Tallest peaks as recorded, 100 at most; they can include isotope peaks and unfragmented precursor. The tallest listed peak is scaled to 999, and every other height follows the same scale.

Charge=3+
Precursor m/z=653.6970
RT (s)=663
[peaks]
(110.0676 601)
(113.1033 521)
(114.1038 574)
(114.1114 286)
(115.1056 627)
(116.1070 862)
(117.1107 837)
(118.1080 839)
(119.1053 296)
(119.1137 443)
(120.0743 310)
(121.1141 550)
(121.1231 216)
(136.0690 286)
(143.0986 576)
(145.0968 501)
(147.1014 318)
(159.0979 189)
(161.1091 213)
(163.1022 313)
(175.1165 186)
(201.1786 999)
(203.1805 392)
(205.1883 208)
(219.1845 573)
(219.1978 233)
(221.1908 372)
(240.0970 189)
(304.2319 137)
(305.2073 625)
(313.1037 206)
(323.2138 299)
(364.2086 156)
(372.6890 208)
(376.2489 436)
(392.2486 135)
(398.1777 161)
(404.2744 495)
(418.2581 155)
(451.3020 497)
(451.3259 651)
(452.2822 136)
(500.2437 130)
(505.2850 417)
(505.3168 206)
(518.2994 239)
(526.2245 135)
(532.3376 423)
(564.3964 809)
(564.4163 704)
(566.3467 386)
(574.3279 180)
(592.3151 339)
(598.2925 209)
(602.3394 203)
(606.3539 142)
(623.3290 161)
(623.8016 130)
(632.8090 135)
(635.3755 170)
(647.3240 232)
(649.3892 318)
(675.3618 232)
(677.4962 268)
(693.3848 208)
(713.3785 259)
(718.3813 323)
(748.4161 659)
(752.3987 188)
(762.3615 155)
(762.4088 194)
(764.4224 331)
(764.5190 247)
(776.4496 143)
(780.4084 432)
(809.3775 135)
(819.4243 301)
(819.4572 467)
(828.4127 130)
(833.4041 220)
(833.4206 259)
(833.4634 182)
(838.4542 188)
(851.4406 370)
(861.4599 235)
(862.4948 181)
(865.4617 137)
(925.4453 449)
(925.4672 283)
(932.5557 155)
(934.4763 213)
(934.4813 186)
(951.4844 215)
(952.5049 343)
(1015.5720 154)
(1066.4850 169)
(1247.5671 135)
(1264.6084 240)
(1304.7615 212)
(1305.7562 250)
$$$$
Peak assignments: y1 +K(+304.21) = 451.3259, y2 +L = 564.3964, y3 +I = 677.4962, y4 +S = 764.5190, b1 +(+304.21)-A = 376.2489, b2 +E = 505.2850, b3 +S = 592.3151, b4 +T = 693.3848, b5 +S = 780.4084, b6 +A = 851.4406, b7 +T = 952.5049, b4-18 = 675.3618, b5-18 = 762.4088, b6-18 = 833.4206, b7-18 = 934.4763, b10-18 = 1264.6084, reporter = 113.1033, reporter = 114.1038, reporter = 114.1114, reporter = 115.1056, reporter = 116.1070, reporter = 117.1107, reporter = 118.1080, reporter = 119.1053, reporter = 119.1137, reporter = 121.1141
Putative peptide: (+304.21)-AESTSATNESILK(+304.21) (high)
Modified residues: an iTRAQ 8-plex tag on the N-terminus and an iTRAQ 8-plex tag on K13 | Elemental formula: C69[13C]14H143N21[15N]2O30 | Monoisotopic mass: 1958.0782 Da | Error: -4.6 ppm | Intensity explained: 36% | Cleavages seen: 11 of 12 | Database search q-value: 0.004 | Cleavage: one end was not made by the enzyme | Order not fixed by the main ion series: N8-E9

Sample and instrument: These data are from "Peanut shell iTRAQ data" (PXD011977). The sample derives from Arachis hypogaea. The sample: run type: fraction series; material: shell; extract: high-pH reversed-phase peptide fraction; itraq channels: mixed treatment conditions. Enzymatic digestion was performed using trypsin. Which instrument? TripleTOF 5600.